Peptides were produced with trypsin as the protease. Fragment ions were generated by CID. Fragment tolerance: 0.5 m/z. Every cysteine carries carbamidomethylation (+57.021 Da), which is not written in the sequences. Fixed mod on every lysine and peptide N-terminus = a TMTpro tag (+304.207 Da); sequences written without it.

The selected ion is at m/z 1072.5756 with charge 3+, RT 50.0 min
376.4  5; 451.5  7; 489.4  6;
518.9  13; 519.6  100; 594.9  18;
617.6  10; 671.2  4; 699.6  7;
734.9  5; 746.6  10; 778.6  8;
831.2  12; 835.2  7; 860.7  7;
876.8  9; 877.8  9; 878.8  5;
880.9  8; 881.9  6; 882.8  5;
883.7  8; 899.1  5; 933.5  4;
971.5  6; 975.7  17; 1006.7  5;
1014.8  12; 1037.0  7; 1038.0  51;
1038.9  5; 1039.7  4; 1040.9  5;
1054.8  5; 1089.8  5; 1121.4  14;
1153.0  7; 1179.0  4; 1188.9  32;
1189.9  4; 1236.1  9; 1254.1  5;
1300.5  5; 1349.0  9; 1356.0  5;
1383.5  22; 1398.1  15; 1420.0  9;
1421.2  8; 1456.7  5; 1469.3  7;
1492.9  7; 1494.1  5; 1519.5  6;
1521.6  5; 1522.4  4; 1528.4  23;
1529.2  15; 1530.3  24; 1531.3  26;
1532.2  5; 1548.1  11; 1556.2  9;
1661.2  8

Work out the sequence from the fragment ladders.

The precursor appears at m/z 1072.5756 with charge 3+; its neutral mass is 3214.705 Da.

From a start of water plus a proton (19.018), the y ions read from the C-terminal end:
y1 451.5: +432.5 = K(+304.21)
y2 883.7: +432.2 = K(+304.21)
y4 1038.0: +154.3 = a mass that would fit G + P
y5 1153.0: +115.0 = D
y6 1254.1: +101.1 = T
y8 1398.1: +144.0 = a mass that would fit G + S
y9 1469.3: +71.2 = A
y10 1556.2: +86.9 = S
Between the last y ion and the whole peptide (MH+): 1659.5 = a gap that this step does not resolve

Series: b; read from: N-terminus; start: a proton (1.007):
b1 376.4: +375.4 = A with the terminal +304.21
b2 489.4: +113.0 = L/I
b3 617.6: +128.2 = Q
b4 746.6: +129.0 = E
b5 860.7: +114.1 = N
b6 975.7: +115.0 = D
b7 1089.8: +114.1 = N
b8 1188.9: +99.1 = V
b9 1349.0: +160.1 = C(+57.02)
b10 1420.0: +71.0 = A
b11 1548.1: +128.1 = Q
b12 1661.2: +113.1 = L/I

Reading, N- to C-terminus: ALQENDNVCAQLSA[gap 144.0]TD[gap 154.3]KK (unresolved stretches are given as masses). I and L are not distinguished.

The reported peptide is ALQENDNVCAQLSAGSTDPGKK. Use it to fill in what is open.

- GS: calculated 144.053, observed 144.0
- PG: calculated 154.074, observed 154.3
Peptide mass: 3214.707 Da (calculated).

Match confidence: high
Explained peaks: 519.6 -> y4++ | 1038.0 -> y4 | 1188.9 -> b8 | 1383.5 -> b21++ | 975.7 -> b6 | 1398.1 -> y8 | 1121.4 -> y16++ | 831.2 -> b12++ | 1014.8 -> y14++ | 1548.1 -> b11 | 617.6 -> b3 | 746.6 -> b4 | 1556.2 -> y10 | 1236.1 -> y18++ or y6-H2O | 1420.0 -> b10 | 1349.0 -> b9 | 883.7 -> y2 | 778.6 -> y10++ | 1661.2 -> b12 | 1469.3 -> y9 | 860.7 -> b5 | 1153.0 -> y5 | 835.2 -> y11++ | 451.5 -> y1 | 489.4 -> b2 | 1300.5 -> y19++ | 1089.8 -> b7 | 1038.9 -> y4 iso1 | 376.4 -> b1 | 1254.1 -> y6 | 1189.9 -> b8 iso1 | 1179.0 -> y17++